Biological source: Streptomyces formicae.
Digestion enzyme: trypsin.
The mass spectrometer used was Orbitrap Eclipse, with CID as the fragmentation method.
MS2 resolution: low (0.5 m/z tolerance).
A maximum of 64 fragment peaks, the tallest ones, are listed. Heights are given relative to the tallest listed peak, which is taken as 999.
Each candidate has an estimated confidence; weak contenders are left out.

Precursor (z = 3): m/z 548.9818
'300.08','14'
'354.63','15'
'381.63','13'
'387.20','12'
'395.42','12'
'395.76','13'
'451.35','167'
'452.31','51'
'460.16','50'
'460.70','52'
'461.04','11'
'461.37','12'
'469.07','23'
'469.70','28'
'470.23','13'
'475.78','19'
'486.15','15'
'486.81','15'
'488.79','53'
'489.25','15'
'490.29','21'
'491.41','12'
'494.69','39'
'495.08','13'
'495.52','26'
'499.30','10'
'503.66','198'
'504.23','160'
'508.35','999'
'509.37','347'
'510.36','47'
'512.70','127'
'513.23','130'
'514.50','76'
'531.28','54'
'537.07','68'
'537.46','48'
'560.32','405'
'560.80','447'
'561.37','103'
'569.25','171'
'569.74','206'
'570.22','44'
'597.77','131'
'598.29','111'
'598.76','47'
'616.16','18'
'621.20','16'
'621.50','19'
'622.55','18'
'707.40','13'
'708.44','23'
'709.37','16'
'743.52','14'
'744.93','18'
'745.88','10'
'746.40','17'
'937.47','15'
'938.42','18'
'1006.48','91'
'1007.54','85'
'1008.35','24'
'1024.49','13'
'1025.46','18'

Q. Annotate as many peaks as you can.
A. y1 +K[+304.2071] (451.35), y2 +G (508.35), y4 +SL (708.44), b7^2+ (513.23), b8^2+ +L (569.74), b9^2+ +G (597.77), y2-18 (490.29), b7-18 (1006.48), b7-18^2+ (503.66), b8-18^2+ (560.32), y1 isotope (452.31), y2 isotope (509.37)

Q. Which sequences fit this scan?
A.
  [+304.2071]-AETTTESLGK[+304.2071], 99%

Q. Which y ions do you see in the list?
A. y1, y2 and y4.